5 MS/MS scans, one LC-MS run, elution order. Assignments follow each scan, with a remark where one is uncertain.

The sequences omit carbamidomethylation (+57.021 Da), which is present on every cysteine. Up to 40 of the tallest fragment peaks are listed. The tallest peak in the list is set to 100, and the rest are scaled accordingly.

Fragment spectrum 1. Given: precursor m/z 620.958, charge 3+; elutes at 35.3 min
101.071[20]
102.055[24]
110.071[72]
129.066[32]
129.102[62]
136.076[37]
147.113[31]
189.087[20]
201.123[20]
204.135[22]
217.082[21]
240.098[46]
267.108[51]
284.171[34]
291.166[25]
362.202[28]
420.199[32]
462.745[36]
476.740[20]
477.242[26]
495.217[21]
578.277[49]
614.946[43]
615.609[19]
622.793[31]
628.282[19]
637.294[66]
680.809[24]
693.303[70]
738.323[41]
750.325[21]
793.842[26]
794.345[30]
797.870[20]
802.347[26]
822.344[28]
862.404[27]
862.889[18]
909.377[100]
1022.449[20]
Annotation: y1 +K = 147.11 | y2 +G = 204.14 | y3 +S = 291.17 | y4 +A = 362.20 | y6 +TD = 578.28 | y7 +N[Deamidated] = 693.30 | y8 +E = 822.34 | y9 +S = 909.38 | y10 +I = 1022.45 | y15^2 = 797.87 | y16^2 +E = 862.40 | b2 +HE = 267.11 | b4 +VE = 495.22 | b7^2 +KSE = 420.20 | b8^2 +I = 476.74 | b13^2 = 750.33 | y1-H2O = 129.10 | parent-H2O^3 = 614.95 | internal-SE-CO = 189.09 | internal-IS = 201.12 | internal-SE = 217.08 | imm E = 102.06 | imm H = 110.07
Interpretation: HEVEKSEISEN[Deamidated]TDASGK (90%)
Molecular formula: C75H121N21O34 | Protein: LIM domain and actin-binding protein 1 (LIMA1, Q9UHB6)

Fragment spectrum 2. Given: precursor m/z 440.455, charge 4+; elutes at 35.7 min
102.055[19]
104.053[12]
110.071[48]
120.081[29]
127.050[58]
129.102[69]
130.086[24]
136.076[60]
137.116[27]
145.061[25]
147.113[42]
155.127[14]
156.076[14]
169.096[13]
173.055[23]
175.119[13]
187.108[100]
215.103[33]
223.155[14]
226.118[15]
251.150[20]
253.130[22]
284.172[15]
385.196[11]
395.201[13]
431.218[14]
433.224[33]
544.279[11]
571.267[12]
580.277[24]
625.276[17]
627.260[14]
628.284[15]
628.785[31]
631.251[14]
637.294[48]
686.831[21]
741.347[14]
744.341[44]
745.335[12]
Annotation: y1 +K = 147.11 | y2 +H = 284.17 | y9^2 = 580.28 | y10^2 +N = 637.29 | y11^2 +V = 686.83 | y12^2 +D = 744.34 | b2 +GD = 173.06 | y1-H2O = 129.10 | y1-NH3 = 130.09 | y3-H2O = 395.20 | y9-H2O^2 = 571.27 | y10-H2O^2 = 628.28 | y10-NH3^2 = 628.79 | a2 = 145.06 | imm E = 102.06 | imm M = 104.05 | imm H = 110.07
Interpretation: GDVDVNMEDKKDEHK (99%)
Molecular formula: C71H115N21O29S | Protein: 1-phosphatidylinositol 4,5-bisphosphate phosphodiesterase gamma-2 (PLCG2, P16885)

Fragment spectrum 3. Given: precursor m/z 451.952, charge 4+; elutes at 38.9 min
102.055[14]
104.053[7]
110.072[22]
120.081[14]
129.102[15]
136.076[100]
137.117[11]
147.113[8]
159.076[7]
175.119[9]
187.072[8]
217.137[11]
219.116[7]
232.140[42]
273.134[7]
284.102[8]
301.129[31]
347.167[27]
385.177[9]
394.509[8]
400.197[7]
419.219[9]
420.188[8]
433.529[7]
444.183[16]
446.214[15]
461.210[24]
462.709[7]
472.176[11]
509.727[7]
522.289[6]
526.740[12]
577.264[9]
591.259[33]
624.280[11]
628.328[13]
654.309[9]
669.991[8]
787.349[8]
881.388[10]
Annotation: y1 +R = 175.12 | y2 +G = 232.14 | y3 +D = 347.17 | y4 +N = 461.21 | y5 +Y = 624.28 | b2 +YH = 301.13 | b3 +V = 400.20 | b6 +SYH = 787.35 | b7^2 +H = 462.71 | b8^2 +Q = 526.74 | b9^2 +E = 591.26 | b9^3 = 394.51 | y4-NH3 = 444.18 | b6-H2O^2 = 385.18 | a2 = 273.13 | imm E = 102.06 | imm H = 110.07 | imm Y = 136.08
Interpretation: YHVSYHHQEYNDGR (99%)
Molecular formula: C79H105N25O25 | Protein: Mitogen-activated protein kinase kinase kinase 2 (MAP3K2, Q9Y2U5)

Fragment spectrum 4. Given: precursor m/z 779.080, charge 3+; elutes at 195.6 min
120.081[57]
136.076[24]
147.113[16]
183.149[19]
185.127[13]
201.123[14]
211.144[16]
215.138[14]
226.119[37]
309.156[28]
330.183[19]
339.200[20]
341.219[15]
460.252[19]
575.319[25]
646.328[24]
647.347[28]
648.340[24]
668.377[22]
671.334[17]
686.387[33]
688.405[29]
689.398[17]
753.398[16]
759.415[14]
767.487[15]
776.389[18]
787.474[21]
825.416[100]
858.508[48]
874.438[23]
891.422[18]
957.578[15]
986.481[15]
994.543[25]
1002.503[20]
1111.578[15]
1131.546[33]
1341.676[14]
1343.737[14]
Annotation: y1 +K = 147.11 | y4 +NQA = 460.25 | y5 +W = 646.33 | y6 +L = 759.42 | y7 +D = 874.44 | y8 +Q = 1002.50 | y9 +E = 1131.55 | y11 +PL = 1341.68 | y11^2 = 671.33 | y14^2 +PPN = 825.42 | b6 = 686.39 | b9 +PPN = 994.54 | y2-NH3 = 201.12 | b3-H2O = 330.18 | b6-H2O = 668.38 | internal-LP-CO = 183.15 | internal-LP = 211.14 | internal-PQ = 226.12 | internal-PPN = 309.16 | internal-LPQ = 339.20 | internal-PQLPPN = 647.35 | internal-PPNPLE = 648.34 | imm F = 120.08
Interpretation: FSLPQLPPNPLEQDLWNQAK (90%)
Molecular formula: C108H163N27O31 | Protein: BBSome complex member BBS1 (BBS1, Q8NFJ9)

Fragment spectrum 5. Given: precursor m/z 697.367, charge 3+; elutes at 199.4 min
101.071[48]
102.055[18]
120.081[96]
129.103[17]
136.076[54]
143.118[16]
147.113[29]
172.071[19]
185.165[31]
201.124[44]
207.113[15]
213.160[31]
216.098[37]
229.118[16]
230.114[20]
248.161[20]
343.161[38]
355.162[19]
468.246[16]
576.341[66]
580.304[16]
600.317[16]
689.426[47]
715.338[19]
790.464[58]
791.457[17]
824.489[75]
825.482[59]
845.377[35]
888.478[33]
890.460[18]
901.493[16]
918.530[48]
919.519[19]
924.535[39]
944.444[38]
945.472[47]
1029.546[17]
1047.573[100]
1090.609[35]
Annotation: y1 +K = 147.11 | y2 +T = 248.16 | y5 +SQL = 576.34 | y6 +L = 689.43 | y7 +T = 790.46 | y8 +Q = 918.53 | y9 +E = 1047.57 | b3 +VN[Deamidated]Q = 343.16 | b7 = 845.38 | b8 +V = 944.44 | y1-H2O = 129.10 | y8-NH3 = 901.49 | y9-H2O = 1029.55 | imm Q = 101.07 | imm E = 102.06
Interpretation: VN[Deamidated]QWTTNVVEQTLSQLTK (80%) / VNQ[Deamidated]WTTNVVEQTLSQLTK (15%)
Protein: Dynein light chain Tctex-type 1 (DYNLT1, P63172)

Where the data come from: This one is from Homo sapiens. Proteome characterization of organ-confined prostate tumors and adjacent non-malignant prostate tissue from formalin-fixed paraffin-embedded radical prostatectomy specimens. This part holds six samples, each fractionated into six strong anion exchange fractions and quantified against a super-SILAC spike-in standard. Recorded for this sample: material: prostate tissue, FFPE radical prostatectomy; extract: whole cell protein extract, FASP digest; method: super-SILAC spike-in, SAX fractionation, Q Exactive. The protease used was trypsin. Fragmentation used: HCD.